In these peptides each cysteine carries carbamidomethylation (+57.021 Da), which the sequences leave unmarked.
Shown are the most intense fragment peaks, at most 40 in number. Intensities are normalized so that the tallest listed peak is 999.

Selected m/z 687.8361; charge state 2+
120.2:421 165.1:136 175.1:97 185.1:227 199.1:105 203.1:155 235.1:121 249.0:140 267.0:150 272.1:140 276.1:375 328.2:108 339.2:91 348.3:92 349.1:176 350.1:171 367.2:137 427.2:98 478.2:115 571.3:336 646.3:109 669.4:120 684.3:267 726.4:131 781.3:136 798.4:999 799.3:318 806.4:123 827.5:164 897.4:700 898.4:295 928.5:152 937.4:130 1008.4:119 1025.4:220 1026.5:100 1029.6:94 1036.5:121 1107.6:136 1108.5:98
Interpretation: SDFQVNLNNASR[+10.0083]
Est. probability: 99%
Other contenders: nothing close
Modifications: a heavy SILAC label on R12 | Chemical formula: C50[13C]6H89N15[15N]4O21 | Precursor error: +1.0 ppm | Intensity explained: 59% | Source protein: Catenin delta-1 (CTNND1, O60716) | Organism: Homo sapiens | Residues the ladder does not order: S1-D2, N8-A10
What each peak is:
185.1 → y1
272.1 → y2
571.3 → y5
684.3 → y6
798.4 → y7
897.4 → y8
1025.4 → y9
203.1 → b2
350.1 → b3
478.2 → b4
781.3 → y7-NH3
175.1 → a2
120.2 → immonium F
799.3 → y7 isotope
898.4 → y8 isotope
1026.5 → y9 isotope

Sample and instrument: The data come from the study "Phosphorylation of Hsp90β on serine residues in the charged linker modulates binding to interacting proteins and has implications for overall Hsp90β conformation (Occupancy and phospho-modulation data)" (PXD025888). The sample analysed here came from Homo sapiens. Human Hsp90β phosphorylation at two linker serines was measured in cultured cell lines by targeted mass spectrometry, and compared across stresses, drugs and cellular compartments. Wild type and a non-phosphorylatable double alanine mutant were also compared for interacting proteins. Acquired on Orbitrap Fusion. The fragment scans are low resolution (about ±0.5 m/z).